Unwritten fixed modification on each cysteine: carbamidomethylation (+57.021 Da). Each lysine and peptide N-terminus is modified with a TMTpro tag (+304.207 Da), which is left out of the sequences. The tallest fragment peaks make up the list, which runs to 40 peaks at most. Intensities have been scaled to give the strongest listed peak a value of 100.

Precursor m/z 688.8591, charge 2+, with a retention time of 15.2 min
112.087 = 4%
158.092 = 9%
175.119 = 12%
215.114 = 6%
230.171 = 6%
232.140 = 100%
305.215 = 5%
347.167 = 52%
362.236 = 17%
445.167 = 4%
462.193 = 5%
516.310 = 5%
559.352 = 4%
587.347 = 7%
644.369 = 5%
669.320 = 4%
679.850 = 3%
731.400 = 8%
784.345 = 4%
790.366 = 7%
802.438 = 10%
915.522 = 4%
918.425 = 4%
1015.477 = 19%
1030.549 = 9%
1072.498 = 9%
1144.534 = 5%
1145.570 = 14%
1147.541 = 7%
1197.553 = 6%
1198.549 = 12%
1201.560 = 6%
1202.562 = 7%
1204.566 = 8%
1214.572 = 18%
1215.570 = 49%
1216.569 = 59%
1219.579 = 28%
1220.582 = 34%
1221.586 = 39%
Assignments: 175.12: y1, 232.14: y2, 347.17: y3, 462.19: y4, 790.37: y8, 918.43: y10, 1015.48: y11, 362.24: b1, 516.31: b3, 587.35: b4, 644.37: b5, 731.40: b6, 802.44: b7, 915.52: b8, 1030.55: b9, 1145.57: b10, 158.09: y1-NH3, 215.11: y2-NH3, 445.17: y4-NH3, 559.35: a4, 679.85: p-H2O++, 112.09: imm. R-NH3, 305.22: intact tag
Best match: GPGAGSALDDGR - 99%
Modifications: only the fixed ones
Monoisotopic mass: 1375.7016 Da
Error: +1.5 ppm
Share of listed intensity explained: 51%
Bonds covered: 11 of 11
Source protein: AP-2 complex subunit alpha-1 (AP2A1, O95782)
Organism: Homo sapiens
Order not shown by the fragments: none

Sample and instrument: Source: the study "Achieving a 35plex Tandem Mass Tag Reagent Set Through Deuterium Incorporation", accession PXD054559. The sample was sourced from Homo sapiens. Experimental condition: material: cells. Proteolysis: trypsin. Tandem mass spectra were obtained by HCD.